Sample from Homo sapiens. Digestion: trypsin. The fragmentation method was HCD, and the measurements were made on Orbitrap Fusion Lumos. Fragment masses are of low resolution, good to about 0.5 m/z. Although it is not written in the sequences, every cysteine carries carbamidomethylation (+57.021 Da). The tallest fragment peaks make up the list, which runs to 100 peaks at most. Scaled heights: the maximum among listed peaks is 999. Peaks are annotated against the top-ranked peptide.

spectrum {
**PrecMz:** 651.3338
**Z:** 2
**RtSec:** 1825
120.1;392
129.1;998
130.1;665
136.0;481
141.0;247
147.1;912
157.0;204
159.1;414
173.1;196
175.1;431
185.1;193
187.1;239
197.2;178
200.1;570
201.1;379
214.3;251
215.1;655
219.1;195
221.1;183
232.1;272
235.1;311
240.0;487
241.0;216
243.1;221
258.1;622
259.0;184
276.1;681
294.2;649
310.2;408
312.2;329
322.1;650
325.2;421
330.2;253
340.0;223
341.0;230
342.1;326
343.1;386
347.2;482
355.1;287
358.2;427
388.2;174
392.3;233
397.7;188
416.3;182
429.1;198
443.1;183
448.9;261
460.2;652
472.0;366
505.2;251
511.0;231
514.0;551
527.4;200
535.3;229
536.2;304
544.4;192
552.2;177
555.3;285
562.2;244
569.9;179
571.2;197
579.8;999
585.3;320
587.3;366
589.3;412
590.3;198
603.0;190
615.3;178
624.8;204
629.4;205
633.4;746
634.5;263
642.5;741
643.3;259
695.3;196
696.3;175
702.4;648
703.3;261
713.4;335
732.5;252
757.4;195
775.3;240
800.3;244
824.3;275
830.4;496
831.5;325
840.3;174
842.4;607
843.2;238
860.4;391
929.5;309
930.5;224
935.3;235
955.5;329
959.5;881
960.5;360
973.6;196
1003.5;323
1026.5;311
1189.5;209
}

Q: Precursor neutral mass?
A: The value is 1300.653 Da, the product of (m/z − 1.00728) and 2.

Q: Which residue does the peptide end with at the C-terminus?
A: That is lysine (K).

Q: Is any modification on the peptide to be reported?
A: Yes, the peptide has formylation on the N-terminus.

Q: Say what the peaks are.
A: 147.1: y1 +K, 276.1: y2 +E, 347.2: y3 +A, 460.2: y4 +L, 589.3: y5 +E, 702.4: y6 +L, 830.4: y7 +K, 959.5: y8 +E, 544.4: y9++ +Q, 579.8: y10++ +A, 215.1: b2 +(fo)-DA, 343.1: b3 +Q, 713.4: b6 +EKL, 842.4: b7 +E, 955.5: b8 +L, 1026.5: b9 +A, 129.1: y1-H2O, 330.2: y3-NH3, 325.2: b3-H2O, 695.3: b6-H2O, 824.3: b7-H2O, 187.1: a2, 642.5: parent-H2O++, 590.3: y5 iso1, 703.3: y6 iso1, 831.5: y7 iso1, 843.2: b7 iso1, 960.5: y8 iso1

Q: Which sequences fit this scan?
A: (fo)-DAQEKLELAEK (85%)

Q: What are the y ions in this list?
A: y1, y2, y3, y4, y5, y6, y7, y8, y9 and y10.

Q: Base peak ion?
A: The m/z 579.8 peak is y10++, meaning the last 10 residues (AQEKLELAEK), charge 2+.